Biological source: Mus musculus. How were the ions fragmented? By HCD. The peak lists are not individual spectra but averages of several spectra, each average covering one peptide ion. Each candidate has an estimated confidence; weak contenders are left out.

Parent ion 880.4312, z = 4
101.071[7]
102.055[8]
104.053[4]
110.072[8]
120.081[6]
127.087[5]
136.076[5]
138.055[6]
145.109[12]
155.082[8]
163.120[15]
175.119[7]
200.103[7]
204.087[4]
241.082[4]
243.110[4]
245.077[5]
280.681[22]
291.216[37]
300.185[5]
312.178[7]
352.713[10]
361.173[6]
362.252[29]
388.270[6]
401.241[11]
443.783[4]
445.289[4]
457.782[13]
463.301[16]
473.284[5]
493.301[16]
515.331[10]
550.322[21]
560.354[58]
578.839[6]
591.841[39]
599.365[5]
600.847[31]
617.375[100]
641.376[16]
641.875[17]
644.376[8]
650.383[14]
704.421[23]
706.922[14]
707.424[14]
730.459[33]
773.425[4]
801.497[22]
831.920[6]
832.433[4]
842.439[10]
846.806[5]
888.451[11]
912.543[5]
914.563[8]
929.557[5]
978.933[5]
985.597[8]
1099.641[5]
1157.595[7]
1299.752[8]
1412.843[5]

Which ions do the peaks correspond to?
* 291.22 = y1
* 362.25 = y2
* 463.30 = y3
* 560.35 = y4
* 280.68 = y4(2+)
* 617.38 = y5
* 730.46 = y6
* 929.56 = y8
* 704.42 = b4
* 352.71 = b4(2+)
* 401.24 = b5(2+)
* 914.56 = b6
* 457.78 = b6(2+)
* 985.60 = b7
* 493.30 = b7(2+)
* 1099.64 = b8
* 550.32 = b8(2+)
* 600.85 = b9(2+)
* 1299.75 = b10
* 650.38 = b10(2+)
* 1412.84 = b11
* 706.92 = b11(2+)
* 445.29 = y3-H2O
* 599.37 = y5-H2O
* 300.19 = y5-H2O(2+)
* 591.84 = b9-H2O(2+)
* 641.38 = b10-H2O(2+)
* 127.09 = int(GP-CO)
* 155.08 = int(GP)
* 200.10 = int(AQ)
* 243.11 = int(GNA)
* 101.07 = imm(Q)
* 102.06 = imm(E)
* 145.11 = tag ion
* 641.88 = b10-H2O(2+) 13C
* 707.42 = b11(2+) 13C

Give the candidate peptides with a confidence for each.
{"(itraq4)-K(itraq4)SAEPLANTVLAS(ph)ET(ph)EEEGNAQALGPTAK(itraq4)": 0.99}

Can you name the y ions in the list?
y1, y2, y3, y4, y5, y6 and y8.

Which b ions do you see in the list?
b4, b5, b6, b7, b8, b9, b10 and b11.